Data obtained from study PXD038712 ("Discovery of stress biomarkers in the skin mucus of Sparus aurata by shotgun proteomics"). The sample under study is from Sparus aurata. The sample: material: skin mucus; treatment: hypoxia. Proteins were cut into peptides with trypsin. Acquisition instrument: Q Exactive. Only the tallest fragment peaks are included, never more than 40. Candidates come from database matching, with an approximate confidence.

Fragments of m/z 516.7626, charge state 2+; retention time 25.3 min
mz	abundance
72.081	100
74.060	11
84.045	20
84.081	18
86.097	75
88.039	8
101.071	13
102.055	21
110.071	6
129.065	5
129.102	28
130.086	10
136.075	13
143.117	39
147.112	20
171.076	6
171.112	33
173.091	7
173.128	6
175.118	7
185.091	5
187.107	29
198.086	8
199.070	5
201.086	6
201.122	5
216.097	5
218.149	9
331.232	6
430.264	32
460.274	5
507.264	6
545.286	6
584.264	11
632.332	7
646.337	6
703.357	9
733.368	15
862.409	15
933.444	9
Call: VAESADELAK (0.99)
Modified residues: none; Molecular formula: C43H73N11O18; Mass error: -2.8 ppm; Intensity explained: 71%; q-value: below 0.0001; Source protein: ADP-ribosylation factor (ARF5, A0A671UCZ6); Taxon: Sparus aurata; Measured neutral mass: 1031.511 Da
Peak labels: y(1)+ = 147.11 | y(2)+ = 218.15 | y(3)+ = 331.23 | y(4)+ = 460.27 | y(6)+ = 646.34 | y(7)+ = 733.37 | y(8)+ = 862.41 | y(9)+ = 933.44 | b(2)+ = 171.11 | y(1)-H2O+ = 129.10 | y(1)-NH3+ = 130.09 | y(2)-NH3+ = 201.12 | a(2)+ = 143.12 | internal AE-CO = 173.09 | internal AE = 201.09 | immonium V = 72.08 | immonium E-H2O = 84.05 | immonium K-NH3 = 84.08 | immonium L/I = 86.10 | immonium D = 88.04 | immonium E = 102.06